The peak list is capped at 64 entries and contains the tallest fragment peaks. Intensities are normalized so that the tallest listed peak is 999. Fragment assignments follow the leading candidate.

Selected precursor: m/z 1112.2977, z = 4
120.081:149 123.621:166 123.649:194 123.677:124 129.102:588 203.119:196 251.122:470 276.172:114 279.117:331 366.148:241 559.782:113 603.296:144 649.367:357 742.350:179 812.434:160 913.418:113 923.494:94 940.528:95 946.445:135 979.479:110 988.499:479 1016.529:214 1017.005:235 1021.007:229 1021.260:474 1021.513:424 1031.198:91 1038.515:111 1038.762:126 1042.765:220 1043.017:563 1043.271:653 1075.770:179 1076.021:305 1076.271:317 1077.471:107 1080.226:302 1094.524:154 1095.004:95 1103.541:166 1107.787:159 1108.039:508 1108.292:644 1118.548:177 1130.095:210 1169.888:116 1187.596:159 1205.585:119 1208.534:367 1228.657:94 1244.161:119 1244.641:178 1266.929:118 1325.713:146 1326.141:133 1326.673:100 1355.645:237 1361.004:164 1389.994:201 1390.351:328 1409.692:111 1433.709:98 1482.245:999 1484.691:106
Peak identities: 120.081 -> imm. F, 129.102 -> y1-H2O, 251.122 -> a2, 276.172 -> int FK, 279.117 -> b2, 366.148 -> b3, 649.367 -> y5, 742.350 -> b13(2+), 812.434 -> y6, 913.418 -> b24(3+), 923.494 -> y15(2+), 940.528 -> y7, 946.445 -> b25(3+), 979.479 -> b26(3+), 988.499 -> y25(3+), 1016.529 -> y17(2+), 1021.007 -> y35(4+), 1021.260 -> y35(4+) iso1, 1021.513 -> y35(4+) iso2, 1031.198 -> y26(3+), 1042.765 -> y36(4+), 1043.017 -> y36(4+) iso1, 1043.271 -> y36(4+) iso2, 1080.226 -> y27(3+), 1107.787 -> precursor-H2O(4+), 1108.039 -> precursor-NH3(4+), 1108.292 -> precursor-NH3(4+) iso1, 1118.548 -> y28(3+), 1130.095 -> y19(2+), 1187.596 -> y20(2+), 1208.534 -> b11, 1244.161 -> y21(2+), 1361.004 -> y35(3+), 1389.994 -> y36(3+), 1433.709 -> y24(2+), 1482.245 -> y25(2+)
Leading candidate: FMSPDGKQTTDFKPSEYLDNIGEHVVGHNYVKYPYNKK (prob. 90%)
Modifications: none
Formula: C202H297N51O61S
Monoisotopic mass: 4445.1427 Da
Precursor error: +4.3 ppm
Cleavages seen: 18 of 37
Protein: F420-non-reducing hydrogenase subunit alpha (vhuA, Q6LWL5)
Residues: 241-278
Taxon: Methanococcus maripaludis
Measured neutral mass: 4445.162 Da
Residues whose order the peaks leave open: F1-M2, P4-T10, S15-Y17, N20-I21, G22-E23, G27-V31, P34-K38

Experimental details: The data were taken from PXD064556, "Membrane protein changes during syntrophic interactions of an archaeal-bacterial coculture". The study covers Nitratidesulfovibrio vulgaris str. Hildenborough and Methanococcus maripaludis S2. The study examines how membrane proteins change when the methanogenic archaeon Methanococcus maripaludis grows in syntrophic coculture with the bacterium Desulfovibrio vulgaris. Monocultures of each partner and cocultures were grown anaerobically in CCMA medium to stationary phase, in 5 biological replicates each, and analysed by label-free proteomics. Experimental condition: treatment: monoculture; material: whole cells; medium: CCMA medium, anaerobic, 37 °C; time: stationary phase. For digestion, trypsin was used. Instrument: Orbitrap Exploris 480 (fragmentation by HCD).